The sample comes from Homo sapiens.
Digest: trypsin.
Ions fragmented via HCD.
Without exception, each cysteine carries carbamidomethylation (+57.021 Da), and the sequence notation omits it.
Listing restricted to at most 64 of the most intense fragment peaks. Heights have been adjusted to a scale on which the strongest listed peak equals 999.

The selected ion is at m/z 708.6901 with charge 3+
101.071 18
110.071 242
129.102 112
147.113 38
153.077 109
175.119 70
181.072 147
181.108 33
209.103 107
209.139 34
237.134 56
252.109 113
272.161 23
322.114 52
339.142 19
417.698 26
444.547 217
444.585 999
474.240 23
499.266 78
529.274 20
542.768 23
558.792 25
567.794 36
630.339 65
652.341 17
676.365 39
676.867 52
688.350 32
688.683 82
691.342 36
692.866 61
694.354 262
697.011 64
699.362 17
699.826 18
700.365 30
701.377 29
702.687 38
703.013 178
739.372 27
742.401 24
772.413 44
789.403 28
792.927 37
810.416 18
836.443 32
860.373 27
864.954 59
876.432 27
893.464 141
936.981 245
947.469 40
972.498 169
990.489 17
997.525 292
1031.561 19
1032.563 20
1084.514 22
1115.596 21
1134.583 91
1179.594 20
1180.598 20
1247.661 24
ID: (+43.01)-HASGGSTVHIHPQAAPVVCR, 0.99
Mods: carbamylation on the N-terminus
Molecular formula: C89H142N32O27S
Calculated monoisotopic mass: 2123.0443 Da
Share of listed intensity explained: 48%
Protein's organism: Homo sapiens
Identified fragments: 101.071 (immonium Q) | 110.071 (immonium H) | 153.077 (a1) | 175.119 (y1) | 181.072 (b1) | 209.139 (int(VH-CO)) | 237.134 (int(VH)) | 252.109 (b2) | 339.142 (b3) | 499.266 (y9(2+)) | 567.794 (y10(2+)) | 630.339 (y5) | 692.866 (y12(2+)) | 701.377 (y6) | 702.687 (precursor-H2O(3+)) | 703.013 (precursor-NH3(3+)) | 742.401 (y13(2+)) | 772.413 (y7) | 792.927 (y14(2+)) | 836.443 (y15(2+)) | 864.954 (y16(2+)) | 893.464 (y17(2+)) | 936.981 (y18(2+)) | 972.498 (y19(2+)) | 997.525 (y9) | 1134.583 (y10) | 1247.661 (y11)